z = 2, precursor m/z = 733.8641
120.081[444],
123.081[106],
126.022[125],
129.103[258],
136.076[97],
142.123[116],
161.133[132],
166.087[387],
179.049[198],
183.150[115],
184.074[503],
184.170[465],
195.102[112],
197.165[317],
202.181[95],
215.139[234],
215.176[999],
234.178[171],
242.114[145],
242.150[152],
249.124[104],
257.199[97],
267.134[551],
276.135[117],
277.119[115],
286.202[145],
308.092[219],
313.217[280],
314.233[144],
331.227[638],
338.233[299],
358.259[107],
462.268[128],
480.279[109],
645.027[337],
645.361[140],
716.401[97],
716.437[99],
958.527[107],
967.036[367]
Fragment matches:
166.087  y1
267.134  y2
249.124  y2-H2O
242.114  b3-H2O
120.081  imm F
Sequences that fit:
1. ASTADPLSNMVLTF: tentative
Observed mass: 1465.714 Da

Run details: Sampled organism(s): Mus musculus. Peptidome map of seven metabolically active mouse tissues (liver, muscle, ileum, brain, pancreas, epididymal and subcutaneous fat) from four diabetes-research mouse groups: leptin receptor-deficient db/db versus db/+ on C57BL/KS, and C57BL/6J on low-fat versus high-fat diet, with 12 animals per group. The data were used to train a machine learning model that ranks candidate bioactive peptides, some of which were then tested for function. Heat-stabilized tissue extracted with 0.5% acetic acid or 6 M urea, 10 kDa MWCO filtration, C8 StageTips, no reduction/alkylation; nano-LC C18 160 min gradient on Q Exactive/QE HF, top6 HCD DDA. The peptides were analyzed without enzymatic digestion. Fragmentation was done with HCD.